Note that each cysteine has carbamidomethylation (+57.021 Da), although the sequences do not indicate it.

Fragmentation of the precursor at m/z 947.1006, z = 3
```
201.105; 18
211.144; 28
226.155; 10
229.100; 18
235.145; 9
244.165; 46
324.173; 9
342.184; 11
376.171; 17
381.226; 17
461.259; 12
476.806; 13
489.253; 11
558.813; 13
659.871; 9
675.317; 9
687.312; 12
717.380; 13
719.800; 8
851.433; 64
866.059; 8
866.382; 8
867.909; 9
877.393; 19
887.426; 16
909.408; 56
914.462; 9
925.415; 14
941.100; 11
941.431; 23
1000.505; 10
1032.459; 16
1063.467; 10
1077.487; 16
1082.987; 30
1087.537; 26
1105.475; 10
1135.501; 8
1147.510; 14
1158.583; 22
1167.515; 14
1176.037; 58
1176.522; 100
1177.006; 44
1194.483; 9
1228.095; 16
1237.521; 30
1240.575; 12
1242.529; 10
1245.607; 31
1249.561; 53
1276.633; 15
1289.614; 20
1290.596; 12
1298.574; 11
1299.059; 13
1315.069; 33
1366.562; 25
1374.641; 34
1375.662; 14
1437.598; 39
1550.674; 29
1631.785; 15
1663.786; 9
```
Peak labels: 244.165 (y2 +PK), 381.226 (y3 +H), 717.380 (y6 +HQA), 877.393 (y7 +C), 1077.487 (y9 +EA), 1237.521 (y10 +C), 1366.562 (y11 +E), 1437.598 (y12 +A), 1550.674 (y13 +L), 1663.786 (y14 +I), 867.909 (y15^2 +A), 925.415 (y16^2 +D), 1032.459 (y18^2 +DV), 1082.987 (y19^2 +T), 1147.510 (y20^2 +E), 1176.037 (y21^2 +G), 1249.561 (y22^2 +F), 1315.069 (y23^2 +M), 909.408 (y24^3 +P), 211.144 (b2 +LP), 342.184 (b3 +M), 489.253 (b4 +F), 675.317 (b6 +GE), 1105.475 (b10), 1176.522 (b11 +A), 1289.614 (b12 +I), 1298.574 (b23^2), 226.155 (y2-H2O), 1167.515 (y21-NH3^2), 1240.575 (y22-H2O^2), 324.173 (b3-H2O), 461.259 (a4), 941.100 (precursor-H2O^3), 941.431 (precursor-NH3^3), 201.105 (int. PM-CO), 229.100 (int. PM), 376.171 (int. PMF)
Best candidate: LPMFGETDVDAILAECEACHQAHPK
P(correct): 0.99
Could also be: none found
Modifications: only the fixed ones; Molecular formula: C121H187N33O40S3; Monoisotopic mass: 2838.2775 Da; Error: +0.9 ppm; Backbone bonds with an ion: 19 of 24; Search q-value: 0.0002; Protein: Ribulose bisphosphate carboxylase small subunit (cbbS, A0A9E4N538); Location: 67-91

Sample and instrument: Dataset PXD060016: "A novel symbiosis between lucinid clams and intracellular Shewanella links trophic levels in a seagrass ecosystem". Recorded for this sample: organism: Loripes orbiculatus with symbionts (Candidatus Thiodiazotropha taylori, Shewanella sp.); material: gill tissue; setting: intertidal seagrass sediment. Proteolysis: trypsin. Instrument = Q Exactive HF; fragmentation = HCD.